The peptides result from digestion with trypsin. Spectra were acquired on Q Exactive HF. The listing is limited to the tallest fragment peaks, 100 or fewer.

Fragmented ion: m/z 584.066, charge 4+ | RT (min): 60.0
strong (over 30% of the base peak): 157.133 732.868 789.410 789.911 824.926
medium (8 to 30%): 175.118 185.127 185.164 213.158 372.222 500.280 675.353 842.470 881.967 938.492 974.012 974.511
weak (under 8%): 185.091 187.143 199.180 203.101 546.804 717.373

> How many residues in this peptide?
Its length is 21 residues.

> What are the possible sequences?
AITTANLALDAADRHWIPVER
Confidence in the match: 0.99

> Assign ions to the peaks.
175.12: y1; 500.28: y4; 546.80: y8²⁺; 675.35: y11²⁺; 732.87: y12²⁺; 789.41: y13²⁺; 824.93: y14²⁺; 938.49: y16²⁺; 974.01: y17²⁺; 185.13: b2; 157.13: a2; 185.09: internal-TT-H2O; 203.10: internal-TT; 789.91: y13²⁺ iso1; 974.51: y17²⁺ iso1